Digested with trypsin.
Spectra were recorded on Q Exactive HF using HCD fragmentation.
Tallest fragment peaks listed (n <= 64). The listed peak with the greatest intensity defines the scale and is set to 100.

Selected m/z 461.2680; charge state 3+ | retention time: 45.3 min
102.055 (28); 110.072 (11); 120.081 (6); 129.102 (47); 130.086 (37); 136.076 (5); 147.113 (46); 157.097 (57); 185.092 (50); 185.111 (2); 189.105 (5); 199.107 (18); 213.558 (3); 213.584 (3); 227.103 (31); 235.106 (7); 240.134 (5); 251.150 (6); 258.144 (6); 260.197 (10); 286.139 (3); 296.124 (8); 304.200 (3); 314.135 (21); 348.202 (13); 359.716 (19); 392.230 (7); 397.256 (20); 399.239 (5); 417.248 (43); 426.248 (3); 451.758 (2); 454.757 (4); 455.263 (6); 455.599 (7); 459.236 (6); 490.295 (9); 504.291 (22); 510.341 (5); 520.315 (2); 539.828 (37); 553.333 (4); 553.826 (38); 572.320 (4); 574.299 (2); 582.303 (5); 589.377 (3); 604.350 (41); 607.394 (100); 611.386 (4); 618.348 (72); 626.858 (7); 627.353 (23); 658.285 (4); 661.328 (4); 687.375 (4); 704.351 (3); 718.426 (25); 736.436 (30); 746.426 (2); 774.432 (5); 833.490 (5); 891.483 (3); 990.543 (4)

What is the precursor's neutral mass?
1380.782 Da, where the mass equals 3 times (m/z − 1.00728).

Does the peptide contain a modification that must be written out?
Yes, list cyclisation to pyroglutamate on the N-terminus.

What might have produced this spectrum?
(-17.03)-QGRSGLIRGVVEK (confidence 98%)

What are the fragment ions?
102.055 Imm-E; 129.102 y1-H2O+; 130.086 y1-NH3+; 147.113 y1+; 258.144 y2-H2O+; 426.248 b8++; 454.757 b9++; 455.263 p-H2O+++; 455.599 p-NH3+++; 504.291 b10++; 520.315 y10-H2O++; 553.826 b11++; 582.303 b6+; 618.348 b12++; 891.483 b9-NH3+; 990.543 b10-NH3+

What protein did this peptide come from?
Synaptic vesicle membrane protein VAT-1 homolog-like (Vat1l, Q80TB8), residues 323 to 335 (shared; other genes: 1).